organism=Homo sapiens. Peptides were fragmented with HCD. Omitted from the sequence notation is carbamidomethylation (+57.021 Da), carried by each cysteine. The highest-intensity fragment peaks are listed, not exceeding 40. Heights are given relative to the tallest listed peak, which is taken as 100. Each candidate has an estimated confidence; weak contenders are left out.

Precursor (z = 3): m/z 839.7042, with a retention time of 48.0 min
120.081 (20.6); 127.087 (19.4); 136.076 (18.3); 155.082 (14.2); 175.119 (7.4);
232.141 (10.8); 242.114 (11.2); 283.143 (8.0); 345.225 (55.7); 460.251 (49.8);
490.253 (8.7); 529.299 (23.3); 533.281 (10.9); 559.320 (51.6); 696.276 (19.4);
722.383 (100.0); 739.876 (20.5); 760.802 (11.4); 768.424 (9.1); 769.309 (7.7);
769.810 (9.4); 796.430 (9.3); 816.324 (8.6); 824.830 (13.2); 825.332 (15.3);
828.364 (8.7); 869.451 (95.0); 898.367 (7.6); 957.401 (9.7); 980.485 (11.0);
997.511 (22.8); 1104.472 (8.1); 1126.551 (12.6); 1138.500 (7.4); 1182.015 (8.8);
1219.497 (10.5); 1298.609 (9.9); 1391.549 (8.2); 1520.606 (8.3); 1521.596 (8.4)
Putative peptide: GPSGQYTHEFDGDEQFYVDLGR
Est. probability: 0.99
Mods: none
Elemental formula: C111H153N29O39
Cleavages seen: 15 of 21
Order not shown by the fragments: G1-P2, G4-H8, G12-D13
Peak annotations: imm. F (120.081); a2 (127.087); imm. Y (136.076); b2 (155.082); y1 (175.119); y2 (232.141); b3 (242.114); y3 (345.225); y4 (460.251); y8-H2O++ (490.253); y5 (559.320); b13++ (696.276); y6 (722.383); b14++ (760.802); b15++ (824.830); b15++ isotope (825.332); b8 (828.364); y7 (869.451); b16++ (898.367); b9 (957.401); y8-NH3 (980.485); y8 (997.511); b10 (1104.472); y9 (1126.551); y19++ (1138.500); y20++ (1182.015); b11 (1219.497); y11 (1298.609); b13 (1391.549); b14 (1520.606); b14 isotope (1521.596)